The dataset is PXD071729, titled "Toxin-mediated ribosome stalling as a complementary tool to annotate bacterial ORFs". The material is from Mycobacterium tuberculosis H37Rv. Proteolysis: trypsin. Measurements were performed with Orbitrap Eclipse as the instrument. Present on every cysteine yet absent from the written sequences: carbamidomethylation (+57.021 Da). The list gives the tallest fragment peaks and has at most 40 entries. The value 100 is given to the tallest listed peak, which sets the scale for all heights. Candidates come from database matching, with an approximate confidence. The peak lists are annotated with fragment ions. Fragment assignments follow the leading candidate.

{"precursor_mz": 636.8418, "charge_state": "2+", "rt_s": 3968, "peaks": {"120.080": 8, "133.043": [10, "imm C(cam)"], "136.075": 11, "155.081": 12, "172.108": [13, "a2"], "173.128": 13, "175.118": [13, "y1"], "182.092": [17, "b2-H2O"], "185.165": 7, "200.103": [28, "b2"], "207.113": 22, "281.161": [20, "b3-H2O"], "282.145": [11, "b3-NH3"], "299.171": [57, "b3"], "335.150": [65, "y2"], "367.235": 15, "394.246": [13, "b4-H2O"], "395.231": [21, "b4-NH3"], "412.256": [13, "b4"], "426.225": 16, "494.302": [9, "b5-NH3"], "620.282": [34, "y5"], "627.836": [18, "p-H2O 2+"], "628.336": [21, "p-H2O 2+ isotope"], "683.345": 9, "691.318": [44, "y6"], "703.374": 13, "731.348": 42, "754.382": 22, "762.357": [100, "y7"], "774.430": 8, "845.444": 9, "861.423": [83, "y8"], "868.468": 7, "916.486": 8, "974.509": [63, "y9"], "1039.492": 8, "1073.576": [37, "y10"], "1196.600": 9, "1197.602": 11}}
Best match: QAVIVAAGLDCR
Chance of being right: 0.99
PTMs: only the fixed ones
Formula: C53H93N17O17S
Matched intensity: 73%
Backbone bonds with an ion: 8 of 11
Neutral mass: 1271.669 Da